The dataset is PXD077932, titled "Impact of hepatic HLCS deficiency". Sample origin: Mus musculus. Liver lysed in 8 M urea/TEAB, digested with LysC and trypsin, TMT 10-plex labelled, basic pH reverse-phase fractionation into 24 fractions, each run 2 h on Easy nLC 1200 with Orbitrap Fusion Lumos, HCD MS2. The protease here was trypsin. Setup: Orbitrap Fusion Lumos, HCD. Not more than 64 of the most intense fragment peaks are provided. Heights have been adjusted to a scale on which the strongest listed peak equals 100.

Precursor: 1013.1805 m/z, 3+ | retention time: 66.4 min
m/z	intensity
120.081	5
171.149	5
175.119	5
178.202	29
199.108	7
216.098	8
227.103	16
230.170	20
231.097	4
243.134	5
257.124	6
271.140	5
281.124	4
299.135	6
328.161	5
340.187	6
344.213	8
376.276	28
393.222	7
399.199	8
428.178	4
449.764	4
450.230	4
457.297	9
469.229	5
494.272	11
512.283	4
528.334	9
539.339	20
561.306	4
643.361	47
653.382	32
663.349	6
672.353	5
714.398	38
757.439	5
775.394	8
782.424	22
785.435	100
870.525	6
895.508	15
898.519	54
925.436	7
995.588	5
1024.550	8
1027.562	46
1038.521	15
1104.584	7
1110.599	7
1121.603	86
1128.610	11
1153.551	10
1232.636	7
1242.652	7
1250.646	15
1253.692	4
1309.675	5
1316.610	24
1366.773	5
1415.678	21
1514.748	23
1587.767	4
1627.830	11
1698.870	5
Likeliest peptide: (tmt)-NLADAAIETNTEDSLEPELENYK(tmt) (confidence 99%)
Share of listed intensity explained: 72% | Bond coverage: 19 of 22 | Protein: von Willebrand factor A domain-containing protein 8 (Vwa8, Q8CC88) | Residues: 700-722 | Measured neutral mass: 3036.520 Da | Order not fixed by the main ion series: T11-D13, S14-L15
Fragment matches:
120.081	5	n/a
171.149	5	n/a
175.119	5	n/a
178.202	29	n/a
199.108	7	internal-EP-CO
216.098	8	internal-TN
227.103	16	internal-EP
230.170	20	tag ion
231.097	4	internal-ET
243.134	5	internal-IE
257.124	6	n/a
271.140	5	n/a
281.124	4	n/a
299.135	6	n/a
328.161	5	n/a
340.187	6	internal-LEP
344.213	8	b1
376.276	28	y1
393.222	7	n/a
399.199	8	n/a
428.178	4	n/a
449.764	4	n/a
450.230	4	n/a
457.297	9	b2
469.229	5	internal-LEPE
494.272	11	n/a
512.283	4	n/a
528.334	9	b3
539.339	20	y2
561.306	4	y7++
643.361	47	b4
653.382	32	y3
663.349	6	n/a
672.353	5	n/a
714.398	38	b5
757.439	5	a6
775.394	8	n/a
782.424	22	y4
785.435	100	b6
870.525	6	a7
895.508	15	y5
898.519	54	b7
925.436	7	n/a
995.588	5	n/a
1024.550	8	y6
1027.562	46	b8
1038.521	15	n/a
1104.584	7	y7-NH3
1110.599	7	b9-H2O
1121.603	86	y7
1128.610	11	b9
1153.551	10	n/a
1232.636	7	y8-H2O
1242.652	7	b10
1250.646	15	y8
1253.692	4	n/a
1309.675	5	n/a
1316.610	24	n/a
1366.773	5	n/a
1415.678	21	n/a
1514.748	23	n/a
1587.767	4	b13
1627.830	11	n/a
1698.870	5	n/a